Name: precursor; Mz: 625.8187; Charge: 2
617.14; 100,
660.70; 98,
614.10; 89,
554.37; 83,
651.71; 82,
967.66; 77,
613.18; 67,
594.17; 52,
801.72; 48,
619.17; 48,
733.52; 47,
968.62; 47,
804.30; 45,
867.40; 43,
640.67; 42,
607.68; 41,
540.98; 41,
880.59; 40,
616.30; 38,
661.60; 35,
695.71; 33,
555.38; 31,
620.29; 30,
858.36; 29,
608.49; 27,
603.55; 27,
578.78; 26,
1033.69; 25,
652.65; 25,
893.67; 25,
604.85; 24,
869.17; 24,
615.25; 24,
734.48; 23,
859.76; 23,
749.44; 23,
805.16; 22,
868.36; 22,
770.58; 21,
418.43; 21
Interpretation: IGLSM(ox)ISDAEAK (confidence 99%)
Formula: C52H91N13O20S; Error: +0.4 ppm; Share of listed intensity explained: 25%; Neutral mass: 1249.623 Da; Residues whose order the peaks leave open: I1-G2, I6-D8, A9-E10, A11-K12
Peak annotations:
m/z 418.43: y4
m/z 540.98: y10 2+
m/z 617.14: prec-H2O 2+
m/z 733.52: y7
m/z 734.48: y7 iso1
m/z 880.59: y8
m/z 967.66: y9
m/z 968.62: y9 iso1
m/z 1033.69: b10

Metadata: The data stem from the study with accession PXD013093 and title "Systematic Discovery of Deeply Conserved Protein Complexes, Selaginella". The biological source of the sample is Selaginella moellendorffii. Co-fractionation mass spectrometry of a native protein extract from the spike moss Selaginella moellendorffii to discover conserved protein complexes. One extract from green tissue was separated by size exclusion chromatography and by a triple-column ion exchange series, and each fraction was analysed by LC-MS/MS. Sample conditions: run type: fraction series; material: green tissue; extract: native protein extract, size exclusion chromatography; fraction: SEC fraction 12. Proteins were cut into peptides with trypsin. Instrument for these spectra: Orbitrap Fusion Lumos. Fragment m/z values are accurate only to about 0.5.